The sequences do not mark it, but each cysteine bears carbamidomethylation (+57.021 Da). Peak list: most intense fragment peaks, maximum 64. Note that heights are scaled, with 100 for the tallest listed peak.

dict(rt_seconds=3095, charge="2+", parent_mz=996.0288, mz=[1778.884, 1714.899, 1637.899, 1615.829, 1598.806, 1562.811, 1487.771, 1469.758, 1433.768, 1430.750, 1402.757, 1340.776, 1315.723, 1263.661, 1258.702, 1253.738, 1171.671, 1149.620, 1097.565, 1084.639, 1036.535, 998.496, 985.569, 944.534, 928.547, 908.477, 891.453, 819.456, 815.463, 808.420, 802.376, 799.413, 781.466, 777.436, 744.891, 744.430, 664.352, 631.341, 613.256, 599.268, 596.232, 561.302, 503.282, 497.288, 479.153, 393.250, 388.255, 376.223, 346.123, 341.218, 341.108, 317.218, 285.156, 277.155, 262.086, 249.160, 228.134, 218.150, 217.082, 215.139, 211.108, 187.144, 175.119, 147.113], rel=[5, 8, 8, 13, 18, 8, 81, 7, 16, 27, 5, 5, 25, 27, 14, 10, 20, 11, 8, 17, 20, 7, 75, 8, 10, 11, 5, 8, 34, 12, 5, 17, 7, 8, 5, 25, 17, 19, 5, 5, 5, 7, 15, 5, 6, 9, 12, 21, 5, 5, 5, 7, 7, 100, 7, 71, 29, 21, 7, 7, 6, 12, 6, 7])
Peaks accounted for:
  147.113 y1+
  218.150 y2+
  228.134 internal VQ
  249.160 a2+
  277.155 b2+
  285.156 internal VQG
  317.218 y3+
  341.218 internal IVQ
  376.223 b3+
  388.255 y4+
  503.282 y5+
  561.302 b5+
  631.341 y6+
  744.430 y7+
  799.413 y17-H2O++
  802.376 b8-H2O+
  808.420 y17++
  815.463 y8+
  928.547 y9+
  985.569 y10+
  1084.639 y11+
  1171.671 y12+
  1258.702 y13+
  1315.723 y14+
  1430.750 y15+
  1469.758 y16-H2O+
  1487.771 y16+
  1598.806 y17-NH3+
  1615.829 y17+
  1714.899 y18+
Hits:
1. YIVQGN[Deamidated]GSSVGLALQDAVAK | 99%
Elemental formula: C87H143N23O30
Intensity explained: 72%
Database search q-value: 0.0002
From protein: ABC-type transporter, periplasmic component: HAAT family (H16_A1520, Q0KBG9)
Residues: 100-119
Precursor neutral mass: 1990.043 Da
Order taken from the database: Y1-I2

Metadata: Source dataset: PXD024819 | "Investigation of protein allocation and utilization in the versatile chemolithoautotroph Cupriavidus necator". Organism of origin: Cupriavidus necator H16. Sample details: strain: H16 (DSM 428); genome: GCA_000009285.2; material: whole cells; setting: chemostat steady state; medium: minimal medium, ammonium limitation (fructose carbon source); dilution rate: 0.20 per hour. Proteolytic enzyme: trypsin. Instrument and fragmentation method: Q Exactive HF, HCD.